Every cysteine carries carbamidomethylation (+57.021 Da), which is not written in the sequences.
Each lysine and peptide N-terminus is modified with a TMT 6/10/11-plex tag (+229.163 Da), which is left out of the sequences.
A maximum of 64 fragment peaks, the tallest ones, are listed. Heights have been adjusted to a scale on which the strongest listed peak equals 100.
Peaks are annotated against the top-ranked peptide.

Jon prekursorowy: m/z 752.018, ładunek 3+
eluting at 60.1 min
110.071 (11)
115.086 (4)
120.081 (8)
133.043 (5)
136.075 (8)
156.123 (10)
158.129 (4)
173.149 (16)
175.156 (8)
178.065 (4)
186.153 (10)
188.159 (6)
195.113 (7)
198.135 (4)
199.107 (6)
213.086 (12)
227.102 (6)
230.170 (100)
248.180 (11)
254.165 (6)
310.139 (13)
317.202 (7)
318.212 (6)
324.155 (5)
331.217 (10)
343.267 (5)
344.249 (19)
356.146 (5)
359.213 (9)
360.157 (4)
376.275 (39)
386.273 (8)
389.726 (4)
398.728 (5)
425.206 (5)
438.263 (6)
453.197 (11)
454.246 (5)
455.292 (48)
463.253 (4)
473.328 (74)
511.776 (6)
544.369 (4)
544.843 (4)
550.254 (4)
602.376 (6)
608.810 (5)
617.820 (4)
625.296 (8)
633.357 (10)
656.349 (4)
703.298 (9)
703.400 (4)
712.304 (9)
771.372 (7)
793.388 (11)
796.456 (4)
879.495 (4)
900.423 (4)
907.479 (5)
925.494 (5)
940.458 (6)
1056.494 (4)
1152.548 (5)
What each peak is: {"y1 +K": 376.275, "y2 +P": 473.328, "y3 +C": 633.357, "y4 +C": 793.388, "y5 +F": 940.458, "y8++ +PPD": 625.296, "b1 +R": 386.273, "b2-H3PO4": 455.292, "b5-H3PO4++": 389.726, "b6-H3PO4": 907.479, "b6-H3PO4++": 454.246, "b9-H3PO4++": 608.810, "int(PPD)": 310.139, "int(PPE)": 324.155, "int(PEE)": 356.146, "int(PDF)": 360.157, "int(PPEE)": 453.197, "imm. F": 120.081, "imm. C(cam)": 133.043, "tag ion": 230.170}
Sequence: RS[+79.9663]PPEEPPDFCCPK
Reliability: 0.99
Mods: phosphorylation on S2; Chemical formula: C89[13C]8H151N22[15N]2O31PS2; Explained intensity: 56%; Backbone bonds with an ion: 7 of 13; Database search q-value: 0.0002; Protein: NF-kappa-B essential modulator (IKBKG, Q9Y6K9); Species: Homo sapiens; Residues whose order the peaks leave open: S2-E6, P7-D9

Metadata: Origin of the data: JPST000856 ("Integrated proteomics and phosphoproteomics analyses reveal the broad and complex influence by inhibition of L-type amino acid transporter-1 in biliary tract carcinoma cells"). The analysed material came from Homo sapiens. Protease used: trypsin. Source instrument: Q Exactive.